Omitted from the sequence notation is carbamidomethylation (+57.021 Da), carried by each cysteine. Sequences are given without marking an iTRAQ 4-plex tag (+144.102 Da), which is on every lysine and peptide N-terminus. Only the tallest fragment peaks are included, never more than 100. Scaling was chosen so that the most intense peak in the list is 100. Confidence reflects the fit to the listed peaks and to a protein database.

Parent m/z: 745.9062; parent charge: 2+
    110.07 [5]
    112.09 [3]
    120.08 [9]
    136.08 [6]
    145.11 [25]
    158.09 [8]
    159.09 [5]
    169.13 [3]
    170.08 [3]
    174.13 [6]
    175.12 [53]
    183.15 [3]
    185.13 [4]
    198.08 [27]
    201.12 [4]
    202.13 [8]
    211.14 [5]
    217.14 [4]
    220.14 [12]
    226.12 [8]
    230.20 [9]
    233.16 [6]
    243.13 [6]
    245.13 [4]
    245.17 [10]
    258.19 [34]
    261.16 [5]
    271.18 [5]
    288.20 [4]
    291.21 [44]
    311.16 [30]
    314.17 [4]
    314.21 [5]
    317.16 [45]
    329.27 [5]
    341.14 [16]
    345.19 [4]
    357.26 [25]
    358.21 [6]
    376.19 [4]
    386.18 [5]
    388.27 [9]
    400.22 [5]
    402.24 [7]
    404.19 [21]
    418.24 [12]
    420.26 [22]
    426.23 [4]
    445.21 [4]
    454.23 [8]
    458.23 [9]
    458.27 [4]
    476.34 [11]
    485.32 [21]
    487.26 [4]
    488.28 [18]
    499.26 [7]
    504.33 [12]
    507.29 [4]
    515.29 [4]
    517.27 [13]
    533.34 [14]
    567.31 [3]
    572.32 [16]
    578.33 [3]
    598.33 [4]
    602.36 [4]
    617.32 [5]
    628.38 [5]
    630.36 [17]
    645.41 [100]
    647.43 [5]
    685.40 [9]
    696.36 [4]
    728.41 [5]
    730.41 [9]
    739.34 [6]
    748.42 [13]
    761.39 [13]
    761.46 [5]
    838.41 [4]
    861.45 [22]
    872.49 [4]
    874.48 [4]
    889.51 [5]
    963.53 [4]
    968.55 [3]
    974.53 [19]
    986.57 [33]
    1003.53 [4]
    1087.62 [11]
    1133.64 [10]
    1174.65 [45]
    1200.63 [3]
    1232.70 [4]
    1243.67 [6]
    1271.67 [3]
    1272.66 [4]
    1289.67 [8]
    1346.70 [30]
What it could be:
- GN[Deamidated]SIIMLEALER [98%]
Modifications: deamidation on N2 | Chemical formula: C61[13C]3H111N16[15N]O21S | Backbone bonds with an ion: 9 of 11 | From protein: Small nuclear ribonucleoprotein G (Snrpg, P62309) | Organism: Mus musculus | Residues the ladder does not order: A9-E11
Peaks accounted for:
| m/z | ion |
|---|---|
| 175.12 | y1 |
| 488.28 | y4 |
| 617.32 | y5 |
| 730.41 | y6 |
| 861.45 | y7 |
| 974.53 | y8 |
| 1087.62 | y9 |
| 1174.65 | y10 |
| 1289.67 | y11 |
| 202.13 | b1 |
| 317.16 | b2 |
| 404.19 | b3 |
| 517.27 | b4 |
| 630.36 | b5 |
| 874.48 | b7 |
| 1003.53 | b8 |
| 158.09 | y1-NH3 |
| 400.22 | y3-NH3 |
| 1271.67 | y11-H2O |
| 1272.66 | y11-NH3 |
| 386.18 | b3-H2O |
| 499.26 | b4-H2O |
| 174.13 | a1 |
| 376.19 | a3 |
| 602.36 | a5 |
| 314.17 | internal LEA |
| 314.21 | internal SII |
| 358.21 | internal IIM |
| 445.21 | internal MLEA |
| 487.26 | internal IMLE |
| 112.09 | Imm-R-NH3 |
| 145.11 | whole tag |

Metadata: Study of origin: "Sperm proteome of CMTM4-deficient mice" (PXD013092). In terms of species, the sample is from Mus musculus. Conditions of this sample: material: sperm; itraq mix: Cmtm4 knockout and wild type. The proteins were cleaved with trypsin. MS used: Q Exactive.